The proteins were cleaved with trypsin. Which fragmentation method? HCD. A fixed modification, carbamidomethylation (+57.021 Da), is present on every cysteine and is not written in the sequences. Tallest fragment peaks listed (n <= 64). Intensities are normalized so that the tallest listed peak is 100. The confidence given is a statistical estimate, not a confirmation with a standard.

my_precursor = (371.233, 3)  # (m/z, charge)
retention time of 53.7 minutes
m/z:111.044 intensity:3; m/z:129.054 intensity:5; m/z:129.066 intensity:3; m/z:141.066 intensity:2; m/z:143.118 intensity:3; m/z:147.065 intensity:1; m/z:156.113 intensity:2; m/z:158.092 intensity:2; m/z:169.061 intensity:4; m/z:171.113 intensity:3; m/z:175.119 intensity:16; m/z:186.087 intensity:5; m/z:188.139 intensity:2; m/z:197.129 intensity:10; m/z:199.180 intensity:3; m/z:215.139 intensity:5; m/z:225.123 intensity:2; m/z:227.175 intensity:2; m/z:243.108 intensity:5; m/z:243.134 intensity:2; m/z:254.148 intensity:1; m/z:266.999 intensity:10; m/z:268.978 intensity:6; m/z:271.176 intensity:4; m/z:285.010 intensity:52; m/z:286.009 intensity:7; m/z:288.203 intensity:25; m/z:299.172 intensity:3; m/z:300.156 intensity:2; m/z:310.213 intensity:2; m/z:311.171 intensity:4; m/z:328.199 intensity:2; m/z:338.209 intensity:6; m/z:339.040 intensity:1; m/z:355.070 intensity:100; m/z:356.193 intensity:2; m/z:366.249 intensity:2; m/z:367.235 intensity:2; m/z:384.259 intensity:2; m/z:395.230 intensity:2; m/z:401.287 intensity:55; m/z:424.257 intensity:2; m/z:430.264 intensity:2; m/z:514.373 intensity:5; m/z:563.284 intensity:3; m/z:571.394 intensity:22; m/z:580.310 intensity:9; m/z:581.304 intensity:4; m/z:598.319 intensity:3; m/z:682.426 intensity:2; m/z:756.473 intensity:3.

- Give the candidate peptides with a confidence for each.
  ELLGQGLLLR 99%

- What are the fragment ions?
  y1-NH3: 158.092
y1: 175.119
a2: 215.139
b2-H2O: 225.123
int. GQG: 243.108
b2: 243.134
y2-NH3: 271.176
y2: 288.203
int. LGQ: 299.172
b3-H2O: 338.209
int. LGQG: 356.193
y3-NH3: 384.259
b4-H2O: 395.230
y3: 401.287
y4: 514.373
y5: 571.394
b6-H2O: 580.310
b6: 598.319
y6-NH3: 682.426
y7: 756.473

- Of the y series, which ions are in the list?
  y1, y2, y3, y4, y5 and y7.